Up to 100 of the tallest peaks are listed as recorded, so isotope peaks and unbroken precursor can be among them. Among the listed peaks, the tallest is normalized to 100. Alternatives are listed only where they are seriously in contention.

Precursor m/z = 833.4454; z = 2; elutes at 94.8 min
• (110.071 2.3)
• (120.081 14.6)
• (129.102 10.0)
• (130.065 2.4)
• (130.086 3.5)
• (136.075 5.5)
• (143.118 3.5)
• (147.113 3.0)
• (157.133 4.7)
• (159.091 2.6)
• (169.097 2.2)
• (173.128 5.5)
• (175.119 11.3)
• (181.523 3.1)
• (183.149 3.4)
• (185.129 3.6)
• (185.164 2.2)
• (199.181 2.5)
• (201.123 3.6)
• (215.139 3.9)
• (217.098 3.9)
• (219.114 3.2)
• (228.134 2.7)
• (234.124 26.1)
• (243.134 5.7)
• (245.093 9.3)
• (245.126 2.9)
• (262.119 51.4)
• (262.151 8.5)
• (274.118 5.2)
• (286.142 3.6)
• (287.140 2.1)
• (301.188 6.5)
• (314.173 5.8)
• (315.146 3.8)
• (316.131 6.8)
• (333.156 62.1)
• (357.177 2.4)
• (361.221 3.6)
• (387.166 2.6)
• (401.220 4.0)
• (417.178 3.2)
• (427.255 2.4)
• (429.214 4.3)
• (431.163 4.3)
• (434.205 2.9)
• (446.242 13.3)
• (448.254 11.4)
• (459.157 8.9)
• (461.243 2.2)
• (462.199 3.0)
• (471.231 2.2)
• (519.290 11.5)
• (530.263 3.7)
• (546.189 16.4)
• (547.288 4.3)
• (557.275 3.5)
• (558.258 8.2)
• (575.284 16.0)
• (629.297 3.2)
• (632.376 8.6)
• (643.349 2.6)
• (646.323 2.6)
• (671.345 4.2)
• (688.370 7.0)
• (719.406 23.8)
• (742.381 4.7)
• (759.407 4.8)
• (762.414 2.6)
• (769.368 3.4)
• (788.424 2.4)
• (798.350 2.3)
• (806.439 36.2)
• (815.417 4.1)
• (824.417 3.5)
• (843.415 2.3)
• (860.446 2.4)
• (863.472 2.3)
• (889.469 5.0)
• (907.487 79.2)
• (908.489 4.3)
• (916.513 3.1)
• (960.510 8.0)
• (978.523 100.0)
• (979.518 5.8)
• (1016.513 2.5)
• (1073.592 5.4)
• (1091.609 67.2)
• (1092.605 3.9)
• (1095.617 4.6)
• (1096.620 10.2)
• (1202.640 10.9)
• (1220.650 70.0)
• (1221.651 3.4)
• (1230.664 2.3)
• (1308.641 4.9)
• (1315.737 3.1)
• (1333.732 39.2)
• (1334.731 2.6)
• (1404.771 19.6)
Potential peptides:
* NFALELATSSLASVSR 99%
Molecular formula: C72H120N20O25
Theoretical neutral mass: 1664.8733 Da
Share of listed intensity explained: 82%
Backbone bonds with an ion: 14 of 15
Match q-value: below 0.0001
Protein match: GST N-terminal domain-containing protein (KIW84_010029, A0A9D5B978)
Residues: 75-90
Taxon: Pisum sativum
Precursor neutral mass: 1664.876 Da
Fragment assignments:
Imm-F: 120.081
internal AL-CO: 157.133
internal SL-CO: 173.128
y1: 175.119
internal AL: 185.129
internal SL: 201.123
internal LE-CO: 215.139
internal FA: 219.114
a2: 234.124
internal LE: 243.134
b2-NH3: 245.093
y2-NH3: 245.126
b2: 262.119
y2: 262.151
internal ALE: 314.173
b3-H2O: 315.146
b3-NH3: 316.131
b3: 333.156
y3: 361.221
internal ALEL: 427.255
b4-NH3: 429.214
b4: 446.242
y4: 448.254
internal FALE: 461.243
y5: 519.290
a5: 547.288
b5-H2O: 557.275
b5-NH3: 558.258
b5: 575.284
y6: 632.376
b6-NH3: 671.345
b6: 688.370
y7: 719.406
b7-NH3: 742.381
b7: 759.407
y8-H2O: 788.424
y8: 806.439
b8: 860.446
y9-H2O: 889.469
y9: 907.487
y9 M+1: 908.489
y10-H2O: 960.510
y10: 978.523
y10 M+1: 979.518
b10-H2O: 1016.513
y11-H2O: 1073.592
y11: 1091.609
y11 M+1: 1092.605
y12-H2O: 1202.640
y12: 1220.650
y12 M+1: 1221.651
y13-H2O: 1315.737
y13: 1333.732
y13 M+1: 1334.731
y14: 1404.771

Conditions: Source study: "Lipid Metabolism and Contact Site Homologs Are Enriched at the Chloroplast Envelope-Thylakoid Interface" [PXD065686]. Derived from Lathyrus oleraceus. Recorded for this sample: material: chloroplast membrane fraction; extract: sucrose gradient membrane fraction, in-gel tryptic digest. The peptides result from digestion with trypsin. Acquired on Orbitrap Eclipse.